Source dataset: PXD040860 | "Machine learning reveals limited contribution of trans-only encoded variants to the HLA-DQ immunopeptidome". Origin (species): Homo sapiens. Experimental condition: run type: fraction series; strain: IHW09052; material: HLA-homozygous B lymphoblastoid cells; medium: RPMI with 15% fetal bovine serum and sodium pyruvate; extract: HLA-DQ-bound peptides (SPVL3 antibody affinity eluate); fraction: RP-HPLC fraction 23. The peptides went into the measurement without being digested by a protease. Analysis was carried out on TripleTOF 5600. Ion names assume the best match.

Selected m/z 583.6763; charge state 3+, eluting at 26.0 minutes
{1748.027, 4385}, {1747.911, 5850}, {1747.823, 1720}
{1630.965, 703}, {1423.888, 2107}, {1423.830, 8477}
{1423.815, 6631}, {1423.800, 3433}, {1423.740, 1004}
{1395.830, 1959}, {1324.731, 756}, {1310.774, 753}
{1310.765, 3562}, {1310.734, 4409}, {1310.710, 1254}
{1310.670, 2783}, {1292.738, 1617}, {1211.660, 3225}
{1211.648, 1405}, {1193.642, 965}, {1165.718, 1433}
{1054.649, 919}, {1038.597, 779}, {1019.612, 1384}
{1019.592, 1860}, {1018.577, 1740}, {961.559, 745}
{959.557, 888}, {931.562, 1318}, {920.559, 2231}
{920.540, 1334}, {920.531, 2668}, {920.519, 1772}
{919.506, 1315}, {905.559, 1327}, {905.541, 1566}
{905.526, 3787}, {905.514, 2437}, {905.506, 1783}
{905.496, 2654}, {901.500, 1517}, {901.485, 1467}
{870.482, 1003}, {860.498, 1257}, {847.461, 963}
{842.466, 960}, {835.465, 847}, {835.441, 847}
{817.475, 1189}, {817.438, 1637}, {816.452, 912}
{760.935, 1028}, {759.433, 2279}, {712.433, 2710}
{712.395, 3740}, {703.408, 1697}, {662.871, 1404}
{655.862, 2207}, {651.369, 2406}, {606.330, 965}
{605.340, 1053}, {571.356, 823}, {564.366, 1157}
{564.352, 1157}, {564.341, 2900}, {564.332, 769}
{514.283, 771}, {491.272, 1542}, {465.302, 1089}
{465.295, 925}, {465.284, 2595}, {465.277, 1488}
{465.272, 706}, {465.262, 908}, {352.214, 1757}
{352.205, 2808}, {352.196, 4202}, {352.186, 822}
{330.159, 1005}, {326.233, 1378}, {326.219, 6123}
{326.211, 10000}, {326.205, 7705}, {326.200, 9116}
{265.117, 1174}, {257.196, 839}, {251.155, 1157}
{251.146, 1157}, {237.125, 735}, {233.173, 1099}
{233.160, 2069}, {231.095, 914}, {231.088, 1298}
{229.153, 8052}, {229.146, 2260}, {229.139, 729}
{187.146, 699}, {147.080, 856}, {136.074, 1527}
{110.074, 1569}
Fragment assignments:
229.153 → y2 +PL
326.205 → y3 +P
352.196 → b3 +TLH
465.284 → b4 +L
564.352 → b5 +V
326.200 → b6^2 +S
1211.660 → b11
606.330 → b11^2
1310.734 → b12 +V
655.862 → b12^2
1423.815 → b13 +I
760.935 → b14^2 +P
759.433 → y14-NH3^2
1630.965 → y15-NH3
835.465 → b8-H2O
1193.642 → b11-H2O
1292.738 → b12-H2O
703.408 → b13-H2O^2
187.146 → a2
110.074 → Imm-H
Rank 1: TLHLVSTTKTEVIPPL, probability 99%
Modified residues: none
Calculated monoisotopic mass: 1748.0084 Da
Mass error: -0.8 ppm
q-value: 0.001